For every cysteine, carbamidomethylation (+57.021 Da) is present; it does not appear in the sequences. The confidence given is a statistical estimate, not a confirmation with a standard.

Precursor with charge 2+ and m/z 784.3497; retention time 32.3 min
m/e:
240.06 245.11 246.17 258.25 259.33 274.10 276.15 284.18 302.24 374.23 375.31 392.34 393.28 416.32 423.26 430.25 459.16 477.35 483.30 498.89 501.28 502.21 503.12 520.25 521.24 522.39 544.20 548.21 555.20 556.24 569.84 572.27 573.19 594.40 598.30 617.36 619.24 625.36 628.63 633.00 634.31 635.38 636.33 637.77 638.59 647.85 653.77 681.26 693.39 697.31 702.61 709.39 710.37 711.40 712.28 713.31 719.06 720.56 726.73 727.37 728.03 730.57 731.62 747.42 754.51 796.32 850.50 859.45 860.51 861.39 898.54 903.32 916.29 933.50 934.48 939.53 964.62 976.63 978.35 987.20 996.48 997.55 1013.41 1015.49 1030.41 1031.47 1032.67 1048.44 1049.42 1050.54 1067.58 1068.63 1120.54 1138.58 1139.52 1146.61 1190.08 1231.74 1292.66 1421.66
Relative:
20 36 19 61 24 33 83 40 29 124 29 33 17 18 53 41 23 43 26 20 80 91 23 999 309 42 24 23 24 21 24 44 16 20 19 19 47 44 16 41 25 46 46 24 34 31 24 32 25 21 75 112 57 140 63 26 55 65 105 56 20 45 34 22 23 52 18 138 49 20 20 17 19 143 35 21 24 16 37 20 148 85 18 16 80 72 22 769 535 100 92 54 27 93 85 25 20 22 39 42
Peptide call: DWQAAHSHDPFEK
Posterior probability: 0.99
Modifications: none | Molecular formula: C70H94N20O22 | Monoisotopic mass: 1566.6852 Da | Precursor mass error: -0.2 ppm | Matched intensity: 69% | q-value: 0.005 | Species: Sus scrofa | Observed mass: 1566.685 Da | Specificity: one end was not made by the enzyme | Order not shown by the fragments: none
Peak assignments:
520.25: y4
1048.44: b9
1049.42: b9 13C
521.24: y4 13C
996.48: y8
933.50: b8
711.40: b12^2
859.45: y7
709.39: b6
726.73: y12^2
1138.58: y10
1067.58: y9
997.55: y8 13C
276.15: y2
501.28: b4
1030.41: b9-H2O
258.25: y2-H2O
710.37: b6 13C
1068.63: y9 13C
423.26: y3
796.32: b7
860.51: y7 13C
635.38: y5
572.27: b5
1421.66: b12
430.25: b3
284.18: b2-H2O
1292.66: b11
934.48: b8 13C
274.10: a2
302.24: b2
1120.54: y10-H2O
483.30: b4-H2O
555.20: b5-NH3
569.84: y10^2
544.20: a5
573.19: b5 13C

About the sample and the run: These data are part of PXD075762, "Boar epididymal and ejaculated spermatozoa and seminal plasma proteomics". The sample was sourced from Sus scrofa domesticus. Sample details: strain: Pietrain; material: epididymal spermatozoa; health: mature fertile; fraction: gel band 18; extract: SDS extraction, SDS-PAGE in-gel tryptic digest. Digestion of the proteins employed trypsin. Instrument and fragmentation method: LTQ Orbitrap Velos, CID. Fragments were measured at unit resolution, so match them within 0.5 m/z.